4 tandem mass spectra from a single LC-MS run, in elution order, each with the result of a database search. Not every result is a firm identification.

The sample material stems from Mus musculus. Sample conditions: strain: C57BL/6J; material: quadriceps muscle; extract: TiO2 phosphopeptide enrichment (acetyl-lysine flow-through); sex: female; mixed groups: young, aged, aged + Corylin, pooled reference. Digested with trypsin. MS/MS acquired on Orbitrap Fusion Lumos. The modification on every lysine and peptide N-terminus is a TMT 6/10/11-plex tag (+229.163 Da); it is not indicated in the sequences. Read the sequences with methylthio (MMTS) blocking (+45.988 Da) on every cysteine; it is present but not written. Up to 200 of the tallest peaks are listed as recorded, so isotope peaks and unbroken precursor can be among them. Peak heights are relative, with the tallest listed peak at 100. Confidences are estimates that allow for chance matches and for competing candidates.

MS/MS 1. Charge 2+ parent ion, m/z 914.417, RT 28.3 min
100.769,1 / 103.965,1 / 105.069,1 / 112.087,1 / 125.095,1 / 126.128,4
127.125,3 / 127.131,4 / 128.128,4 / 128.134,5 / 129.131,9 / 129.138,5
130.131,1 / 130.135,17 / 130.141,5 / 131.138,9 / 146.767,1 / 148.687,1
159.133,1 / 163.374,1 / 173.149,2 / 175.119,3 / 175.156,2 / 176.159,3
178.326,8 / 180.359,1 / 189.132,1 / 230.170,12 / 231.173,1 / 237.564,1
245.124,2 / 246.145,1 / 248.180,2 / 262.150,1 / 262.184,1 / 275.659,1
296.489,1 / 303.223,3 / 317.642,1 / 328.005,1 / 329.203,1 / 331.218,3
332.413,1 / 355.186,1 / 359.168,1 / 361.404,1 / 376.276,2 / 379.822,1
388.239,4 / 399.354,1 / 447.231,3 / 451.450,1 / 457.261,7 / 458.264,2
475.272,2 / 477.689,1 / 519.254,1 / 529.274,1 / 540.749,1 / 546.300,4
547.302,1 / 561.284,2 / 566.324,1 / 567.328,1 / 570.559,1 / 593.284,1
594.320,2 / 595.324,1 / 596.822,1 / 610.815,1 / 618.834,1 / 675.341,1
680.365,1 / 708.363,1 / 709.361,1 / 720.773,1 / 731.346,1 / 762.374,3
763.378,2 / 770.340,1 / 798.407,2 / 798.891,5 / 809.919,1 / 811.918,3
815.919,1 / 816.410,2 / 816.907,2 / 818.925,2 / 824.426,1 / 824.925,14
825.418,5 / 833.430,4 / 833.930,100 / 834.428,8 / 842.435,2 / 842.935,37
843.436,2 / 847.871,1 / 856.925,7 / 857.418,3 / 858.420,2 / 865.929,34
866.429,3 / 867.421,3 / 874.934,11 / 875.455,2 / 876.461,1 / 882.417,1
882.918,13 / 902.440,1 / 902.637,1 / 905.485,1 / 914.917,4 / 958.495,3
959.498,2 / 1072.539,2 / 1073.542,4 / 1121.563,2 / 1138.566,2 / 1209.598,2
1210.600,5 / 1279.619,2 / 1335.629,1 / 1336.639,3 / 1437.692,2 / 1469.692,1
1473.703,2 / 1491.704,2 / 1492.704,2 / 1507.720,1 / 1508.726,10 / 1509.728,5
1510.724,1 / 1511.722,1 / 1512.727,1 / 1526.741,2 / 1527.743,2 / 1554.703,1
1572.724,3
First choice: TGS(ph)HNM(ox)LSEVANSR
How sure: 90%
Peaks accounted for:
  130.135 reporter
  230.170 cleaved tag
  129.131 reporter
  131.138 reporter
  457.261 b_3-H3PO4
  128.134 reporter
  129.138 reporter
  130.141 reporter
  546.300 y_5
  127.131 reporter
  126.128 reporter
  388.239 b_2
  128.128 reporter
  175.119 y_1
  331.218 b_1
  127.125 reporter
  958.495 y_9-CH4SO
  303.223 a_1
  762.374 y_7
  447.231 y_4
  959.498 y_9-CH4SO iso1
  1072.539 y_10-CH4SO
  1209.598 y_11-CH4SO
  594.320 b_4-H3PO4
  763.378 y_7 iso1
  245.124 y_2-NH3
  875.455 y_8
  458.264 b_3-H3PO4 iso1
  882.417 p-CH4SO^2
  708.363 b_5-H3PO4
  876.461 y_8 iso1
  675.341 y_6
  130.131 reporter
  595.324 b_4-H3PO4 iso1
  359.168 y_3-NH3
  529.274 y_5-NH3
  547.302 y_5 iso1
  709.361 b_5-H3PO4 iso1
  262.150 y_2
  112.087 immonium R-NH3
  231.173 cleaved tag iso1

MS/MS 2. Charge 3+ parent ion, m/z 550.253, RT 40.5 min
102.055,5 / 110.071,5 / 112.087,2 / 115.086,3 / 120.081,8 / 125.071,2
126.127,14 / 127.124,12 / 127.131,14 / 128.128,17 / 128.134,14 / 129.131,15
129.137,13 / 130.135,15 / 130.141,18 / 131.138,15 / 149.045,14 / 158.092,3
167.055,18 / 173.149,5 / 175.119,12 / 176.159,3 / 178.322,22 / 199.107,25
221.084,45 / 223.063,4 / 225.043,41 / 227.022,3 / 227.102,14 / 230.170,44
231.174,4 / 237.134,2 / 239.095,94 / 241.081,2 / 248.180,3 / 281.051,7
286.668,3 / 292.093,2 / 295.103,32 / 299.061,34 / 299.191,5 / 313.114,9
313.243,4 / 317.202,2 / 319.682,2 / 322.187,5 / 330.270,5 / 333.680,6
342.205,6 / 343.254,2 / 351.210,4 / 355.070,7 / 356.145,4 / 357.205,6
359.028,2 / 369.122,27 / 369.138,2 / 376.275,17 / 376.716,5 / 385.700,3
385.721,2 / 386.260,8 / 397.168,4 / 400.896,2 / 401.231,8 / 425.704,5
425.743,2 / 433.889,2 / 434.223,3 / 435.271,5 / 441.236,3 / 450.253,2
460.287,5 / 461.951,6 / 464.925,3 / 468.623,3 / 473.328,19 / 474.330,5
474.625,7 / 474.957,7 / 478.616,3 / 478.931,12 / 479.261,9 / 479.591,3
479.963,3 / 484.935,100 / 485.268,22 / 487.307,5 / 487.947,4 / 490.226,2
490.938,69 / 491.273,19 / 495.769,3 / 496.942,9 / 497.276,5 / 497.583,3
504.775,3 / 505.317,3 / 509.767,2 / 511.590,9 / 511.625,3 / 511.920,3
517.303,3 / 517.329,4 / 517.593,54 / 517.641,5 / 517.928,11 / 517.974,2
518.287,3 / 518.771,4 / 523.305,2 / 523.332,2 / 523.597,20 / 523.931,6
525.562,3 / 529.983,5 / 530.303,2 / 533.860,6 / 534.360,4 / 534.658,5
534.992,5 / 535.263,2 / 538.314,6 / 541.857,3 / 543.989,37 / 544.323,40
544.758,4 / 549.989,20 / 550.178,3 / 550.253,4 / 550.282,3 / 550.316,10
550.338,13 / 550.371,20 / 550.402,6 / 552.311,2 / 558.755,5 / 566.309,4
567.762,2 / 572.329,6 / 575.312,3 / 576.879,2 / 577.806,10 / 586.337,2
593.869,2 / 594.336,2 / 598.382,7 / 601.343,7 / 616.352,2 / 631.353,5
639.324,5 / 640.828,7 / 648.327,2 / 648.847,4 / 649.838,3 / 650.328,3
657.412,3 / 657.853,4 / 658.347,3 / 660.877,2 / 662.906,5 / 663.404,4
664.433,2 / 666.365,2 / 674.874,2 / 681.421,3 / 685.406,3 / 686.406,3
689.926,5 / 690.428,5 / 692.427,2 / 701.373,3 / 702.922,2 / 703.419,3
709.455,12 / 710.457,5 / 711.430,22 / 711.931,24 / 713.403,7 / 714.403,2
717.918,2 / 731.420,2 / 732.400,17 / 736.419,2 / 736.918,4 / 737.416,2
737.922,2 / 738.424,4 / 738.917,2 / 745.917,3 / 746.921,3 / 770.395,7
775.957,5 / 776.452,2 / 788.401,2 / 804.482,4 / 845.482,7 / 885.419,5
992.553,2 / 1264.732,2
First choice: S(ph)LRDS(ph)EHIFR
How sure: 90%
Peaks accounted for:
  517.593 p-H3PO4^3
  230.170 cleaved tag
  130.141 reporter
  128.128 reporter
  130.135 reporter
  131.138 reporter
  129.131 reporter
  126.127 reporter
  127.131 reporter
  128.134 reporter
  129.137 reporter
  127.124 reporter
  175.119 y_1
  517.928 p-H3PO4^3 iso1
  577.806 y_9-H3PO4^2
  120.081 immonium F
  770.395 y_6-H3PO4
  572.329 y_4
  342.205 b_4-H3PO4^2
  333.680 b_3^2
  102.055 immonium E
  435.271 y_3
  558.755 b_7-H3PO4^2
  885.419 y_7-H3PO4
  110.071 immonium H
  425.704 b_5-H3PO4^2
  322.187 y_2
  550.253 p^3
  397.168 b_1
  231.174 cleaved tag iso1
  385.700 y_6-H3PO4^2
  701.373 y_5
  158.092 y_1-NH3
  286.668 y_4^2
  112.087 immonium R-NH3
  490.226 b_6-H3PO4^2

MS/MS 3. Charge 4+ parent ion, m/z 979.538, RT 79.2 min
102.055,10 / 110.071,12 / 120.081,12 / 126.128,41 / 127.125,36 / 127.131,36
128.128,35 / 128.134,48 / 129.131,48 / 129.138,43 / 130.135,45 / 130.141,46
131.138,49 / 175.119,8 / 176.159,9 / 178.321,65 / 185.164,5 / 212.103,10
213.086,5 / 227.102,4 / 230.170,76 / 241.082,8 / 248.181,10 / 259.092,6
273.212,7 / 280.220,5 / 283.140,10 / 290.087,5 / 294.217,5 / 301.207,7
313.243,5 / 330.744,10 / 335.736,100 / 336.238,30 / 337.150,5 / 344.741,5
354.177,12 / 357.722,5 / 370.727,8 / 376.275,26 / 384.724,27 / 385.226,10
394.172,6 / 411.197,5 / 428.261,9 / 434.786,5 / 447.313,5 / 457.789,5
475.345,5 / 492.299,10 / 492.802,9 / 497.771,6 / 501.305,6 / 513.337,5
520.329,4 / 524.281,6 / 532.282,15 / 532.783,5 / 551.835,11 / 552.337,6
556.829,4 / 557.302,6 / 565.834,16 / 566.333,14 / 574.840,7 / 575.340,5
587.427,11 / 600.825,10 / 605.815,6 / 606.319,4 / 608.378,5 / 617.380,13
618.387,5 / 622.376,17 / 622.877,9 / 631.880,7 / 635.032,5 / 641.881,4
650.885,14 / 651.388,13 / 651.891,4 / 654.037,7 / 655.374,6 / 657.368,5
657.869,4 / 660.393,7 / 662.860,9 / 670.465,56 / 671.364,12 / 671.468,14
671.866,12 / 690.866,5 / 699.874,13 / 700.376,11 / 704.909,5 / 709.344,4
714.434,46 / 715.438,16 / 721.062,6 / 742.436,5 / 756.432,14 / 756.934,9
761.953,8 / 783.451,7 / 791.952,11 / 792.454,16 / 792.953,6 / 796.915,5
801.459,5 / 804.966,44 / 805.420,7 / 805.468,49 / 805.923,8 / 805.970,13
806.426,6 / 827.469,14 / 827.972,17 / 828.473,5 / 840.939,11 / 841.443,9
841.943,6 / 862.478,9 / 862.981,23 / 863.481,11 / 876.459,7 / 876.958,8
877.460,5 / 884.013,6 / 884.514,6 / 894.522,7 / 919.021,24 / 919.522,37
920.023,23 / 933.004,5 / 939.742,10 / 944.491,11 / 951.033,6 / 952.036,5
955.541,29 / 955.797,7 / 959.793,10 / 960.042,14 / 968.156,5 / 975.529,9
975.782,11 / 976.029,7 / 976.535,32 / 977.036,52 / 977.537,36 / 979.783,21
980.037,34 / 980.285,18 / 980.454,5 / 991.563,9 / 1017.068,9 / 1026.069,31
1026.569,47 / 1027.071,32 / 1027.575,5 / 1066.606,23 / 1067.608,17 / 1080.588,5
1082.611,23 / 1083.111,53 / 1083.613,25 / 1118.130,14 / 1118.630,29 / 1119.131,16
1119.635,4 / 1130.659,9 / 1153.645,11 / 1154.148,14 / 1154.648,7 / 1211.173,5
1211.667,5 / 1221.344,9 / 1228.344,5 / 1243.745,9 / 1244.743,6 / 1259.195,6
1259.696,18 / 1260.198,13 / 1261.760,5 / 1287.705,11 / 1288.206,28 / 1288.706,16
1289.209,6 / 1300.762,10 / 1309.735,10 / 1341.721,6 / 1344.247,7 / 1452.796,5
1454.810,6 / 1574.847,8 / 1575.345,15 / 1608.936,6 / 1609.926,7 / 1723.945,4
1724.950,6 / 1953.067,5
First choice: KT(ph)PESFLGPNAALVDLDSLVSRPGPTPPGSK
How sure: 99%
Peaks accounted for:
  335.736 b_2-H3PO4^2
  230.170 cleaved tag
  670.465 b_2-H3PO4
  1083.111 y_19^2 iso1
  977.036 y_17^2 iso1
  805.468 y_14^2 iso1
  131.138 reporter
  129.131 reporter
  128.134 reporter
  1026.569 y_18^2 iso1
  714.434 y_5
  130.141 reporter
  130.135 reporter
  804.966 y_14^2
  129.138 reporter
  126.128 reporter
  919.522 y_16^2 iso1
  127.131 reporter
  127.125 reporter
  977.537 y_17^2 iso2
  128.128 reporter
  1027.071 y_18^2 iso2
  976.535 y_17^2
  1026.069 y_18^2
  336.238 b_2-H3PO4^2 iso1
  1118.630 y_20^2 iso1
  1288.206 y_24^2 iso1
  384.724 b_2^2
  376.275 y_1
  1083.613 y_19^2 iso2
  919.021 y_16^2
  1082.611 y_19^2
  1066.606 y_9
  920.023 y_16^2 iso2
  1067.608 y_9 iso1
  827.972 b_12-H3PO4^2 iso1
  622.376 b_7-H3PO4^2
  715.438 y_5 iso1
  1288.706 y_24^2 iso2
  565.834 b_6-H3PO4^2
  792.454 b_11-H3PO4^2 iso1
  1119.131 y_20^2 iso2
  532.282 b_5-H2O^2
  650.885 b_8-H3PO4^2
  1154.148 y_21^2 iso1
  1118.130 y_20^2
  566.333 b_6-H3PO4^2 iso1
  756.432 b_10-H3PO4^2
  827.469 b_12-H3PO4^2
  671.468 b_2-H3PO4 iso1
  805.970 y_14^2 iso2
  651.388 b_8-H3PO4^2 iso1
  617.380 y_4
  699.874 b_8^2
  120.081 immonium F
  671.866 b_7^2 iso1
  671.364 b_7^2
  354.177 int(PNAA)
  587.427 b_1
  791.952 b_11-H3PO4^2
  1287.705 y_24^2
  840.939 b_11^2
  700.376 b_8^2 iso1
  1153.645 y_21^2
  1309.735 y_11
  1300.762 b_8-H3PO4
  492.299 b_5-H3PO4^2
  283.140 int(PNA)
  212.103 int(PN)
  102.055 immonium E
  385.226 b_2^2 iso1
  756.934 b_10-H3PO4^2 iso1
  1130.659 b_6-H3PO4
  492.802 b_5-H3PO4^2 iso1
  622.877 b_7-H3PO4^2 iso1
  1017.068 y_18-H2O^2
  841.443 b_11^2 iso1
  862.478 y_15^2
  1243.745 b_7-H3PO4
  805.923 b_10^2 iso1
  876.958 b_12^2 iso1
  1154.648 y_21^2 iso2
  1609.926 y_14 iso1
  805.420 b_10^2
  894.522 y_7-H2O
  876.459 b_12^2
  1344.247 y_25^2
  841.943 b_11^2 iso2
  1608.936 y_14
  605.815 b_6-H2O^2
  1244.743 b_7-H3PO4 iso1
  1724.950 y_15 iso1
  655.374 y_11^2
  806.426 b_10^2 iso2
  1341.721 b_7
  1259.195 y_23^2
  884.514 b_13-H3PO4^2 iso1
  884.013 b_13-H3PO4^2
  1289.209 y_24^2 iso3
  497.771 b_4^2
  792.953 b_11-H3PO4^2 iso2
  294.217 b_1^2
  877.460 b_12^2 iso2
  828.473 b_12-H3PO4^2 iso2
  618.387 y_4 iso1
  1452.796 y_27-NH3^2
  933.004 b_13^2
  704.909 y_12^2
  532.783 b_5-H2O^2 iso1
  796.915 b_10-NH3^2
  357.722 y_5^2
  1027.575 y_18^2 iso3
  690.866 b_8-H2O^2
  606.319 b_6-H2O^2 iso1
  1119.635 y_20^2 iso3
  520.329 y_3
  1723.945 y_15
  227.102 int(PE)
  651.891 b_8-H3PO4^2 iso2

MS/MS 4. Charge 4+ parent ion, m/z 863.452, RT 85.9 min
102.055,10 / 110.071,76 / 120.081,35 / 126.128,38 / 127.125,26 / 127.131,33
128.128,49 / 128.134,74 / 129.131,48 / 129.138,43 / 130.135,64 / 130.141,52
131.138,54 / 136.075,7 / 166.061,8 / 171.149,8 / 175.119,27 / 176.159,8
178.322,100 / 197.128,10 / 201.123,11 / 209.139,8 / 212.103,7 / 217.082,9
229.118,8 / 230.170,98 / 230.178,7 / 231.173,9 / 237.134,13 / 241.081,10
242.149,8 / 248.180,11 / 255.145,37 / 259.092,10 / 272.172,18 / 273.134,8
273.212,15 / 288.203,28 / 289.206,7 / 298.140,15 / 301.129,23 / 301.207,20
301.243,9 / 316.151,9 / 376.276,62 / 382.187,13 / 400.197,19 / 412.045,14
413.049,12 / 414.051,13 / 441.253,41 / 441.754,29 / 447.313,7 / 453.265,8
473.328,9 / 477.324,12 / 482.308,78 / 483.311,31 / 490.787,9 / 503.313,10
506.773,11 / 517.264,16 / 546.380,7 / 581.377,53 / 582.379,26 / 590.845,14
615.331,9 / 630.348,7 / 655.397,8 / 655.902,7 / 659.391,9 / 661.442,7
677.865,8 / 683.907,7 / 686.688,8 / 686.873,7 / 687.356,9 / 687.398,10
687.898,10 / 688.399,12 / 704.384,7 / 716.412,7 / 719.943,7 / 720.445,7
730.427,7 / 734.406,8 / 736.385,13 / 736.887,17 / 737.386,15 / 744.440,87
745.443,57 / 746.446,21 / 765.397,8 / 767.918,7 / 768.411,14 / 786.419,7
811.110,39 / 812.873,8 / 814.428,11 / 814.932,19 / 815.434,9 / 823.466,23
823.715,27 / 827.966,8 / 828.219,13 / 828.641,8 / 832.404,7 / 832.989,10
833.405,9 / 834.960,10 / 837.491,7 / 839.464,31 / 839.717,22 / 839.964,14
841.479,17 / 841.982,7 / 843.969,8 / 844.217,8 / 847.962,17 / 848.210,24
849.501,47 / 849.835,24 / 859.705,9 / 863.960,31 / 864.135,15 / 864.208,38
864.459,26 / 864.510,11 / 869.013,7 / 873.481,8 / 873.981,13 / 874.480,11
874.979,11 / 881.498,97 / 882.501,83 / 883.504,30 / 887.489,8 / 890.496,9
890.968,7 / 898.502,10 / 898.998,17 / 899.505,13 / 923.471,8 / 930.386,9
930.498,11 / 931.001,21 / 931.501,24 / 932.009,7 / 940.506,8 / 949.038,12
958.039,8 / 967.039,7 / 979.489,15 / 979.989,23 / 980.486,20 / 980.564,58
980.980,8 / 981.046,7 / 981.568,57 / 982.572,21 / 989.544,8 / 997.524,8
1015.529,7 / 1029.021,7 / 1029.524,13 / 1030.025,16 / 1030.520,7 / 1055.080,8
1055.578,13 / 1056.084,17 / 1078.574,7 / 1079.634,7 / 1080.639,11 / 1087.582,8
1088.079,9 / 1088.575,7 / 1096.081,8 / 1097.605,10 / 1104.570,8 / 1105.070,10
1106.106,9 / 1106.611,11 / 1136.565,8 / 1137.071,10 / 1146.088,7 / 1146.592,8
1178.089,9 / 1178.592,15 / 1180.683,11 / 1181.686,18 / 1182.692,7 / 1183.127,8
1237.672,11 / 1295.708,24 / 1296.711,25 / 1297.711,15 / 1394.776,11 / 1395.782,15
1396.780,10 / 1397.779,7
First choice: AM(ox)S(ph)LSDALKGVTDNVVDTVVHYVPLPR
How sure: 80%
Close rivals: AM(ox)SLS(ph)DALKGVTDNVVDTVVHYVPLPR, probability 10%
The peaks do not settle the modification site.
Peaks accounted for (first sequence):
  230.170 cleaved tag
  881.498 y_7
  744.440 y_6
  882.501 y_7 iso1
  482.308 y_4
  110.071 immonium H
  128.134 reporter
  130.135 reporter
  980.564 y_8
  981.568 y_8 iso1
  745.443 y_6 iso1
  131.138 reporter
  581.377 y_5
  130.141 reporter
  128.128 reporter
  129.131 reporter
  129.138 reporter
  441.253 y_7^2
  126.128 reporter
  255.145 y_2-NH3
  127.131 reporter
  483.311 y_4 iso1
  883.504 y_7 iso2
  441.754 y_7^2 iso1
  175.119 y_1
  127.125 reporter
  582.379 y_5 iso1
  1296.711 y_11 iso1
  1295.708 y_11
  931.501 b_14-H3PO4^2 iso2
  979.989 b_14^2 iso1
  746.446 y_6 iso2
  982.572 y_8 iso2
  931.001 b_14-H3PO4^2 iso1
  301.207 b_1
  980.486 b_14^2 iso2
  400.197 int(VHY)
  814.932 b_11^2 iso1
  272.172 y_2
  736.887 b_9^2 iso1
  1030.025 b_15^2 iso2
  517.264 b_3-H3PO4
  1395.782 y_12 iso1
  298.140 int(LSD-H2O)
  1297.711 y_11 iso2
  979.489 b_14^2
  1178.592 b_18-NH3^2 iso1
  737.386 b_9^2 iso2
  273.212 a_1
  590.845 y_10^2
  1029.524 b_15^2 iso1
  873.981 b_13-H3PO4^2 iso1
  736.385 b_9^2
  688.399 b_9-H3PO4^2 iso2
  1394.776 y_12
  930.498 b_14-H3PO4^2
  814.428 b_11^2
  1180.683 y_10
  874.979 b_13-H3PO4^2 iso3
  874.480 b_13-H3PO4^2 iso2
  1396.780 y_12 iso2
  687.898 b_9-H3PO4^2 iso1
  687.398 b_9-H3PO4^2
  316.151 int(LSD)
  1178.089 b_18-NH3^2
  490.787 y_8^2
  231.173 cleaved tag iso1
  930.386 b_6
  815.434 b_11^2 iso2
  980.980 b_14^2 iso3
  873.481 b_13-H3PO4^2
  136.075 immonium Y
  1030.520 b_15^2 iso3
  1397.779 y_12 iso3
  630.348 b_4-H3PO4
  932.009 b_14-H3PO4^2 iso3
  1079.634 y_9
  1029.021 b_15^2
  832.404 b_6-H3PO4